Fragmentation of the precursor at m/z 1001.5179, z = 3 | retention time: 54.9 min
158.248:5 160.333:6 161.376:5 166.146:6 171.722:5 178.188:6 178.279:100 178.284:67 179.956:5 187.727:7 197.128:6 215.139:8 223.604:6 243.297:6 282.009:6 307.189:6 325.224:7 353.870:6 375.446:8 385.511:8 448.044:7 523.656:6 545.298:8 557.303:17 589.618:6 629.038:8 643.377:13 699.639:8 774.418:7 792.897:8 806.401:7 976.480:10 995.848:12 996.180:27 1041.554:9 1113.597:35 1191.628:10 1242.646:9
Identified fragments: 1113.597 (y10) | 996.180 (precursor-NH3^3 iso1) | 557.303 (y10^2) | 643.377 (y6) | 995.848 (precursor-NH3^3) | 1191.628 (y21^2) | 1242.646 (y11) | 1041.554 (y18^2) | 215.139 (a2) | 774.418 (y7) | 325.224 (int PVK)
Best match: ELYSQTQAILNKEEIEPEIMPVKGDK [weak, 60%]
Neutral mass: 3001.532 Da

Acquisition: Species sampled: Bacillus subtilis subsp. subtilis str. 168. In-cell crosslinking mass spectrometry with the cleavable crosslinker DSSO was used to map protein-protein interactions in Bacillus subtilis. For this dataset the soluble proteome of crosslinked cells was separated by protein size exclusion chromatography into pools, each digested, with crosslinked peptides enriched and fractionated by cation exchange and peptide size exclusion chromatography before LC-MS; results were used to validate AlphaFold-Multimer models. Sample conditions: strain: 168; material: cells, soluble proteome; treatment: in-cell crosslinking with DSSO; extract: crosslinked peptides enriched by cation exchange and size exclusion chromatography. Enzymatic digestion was performed using trypsin. Instrument | Orbitrap Fusion Lumos.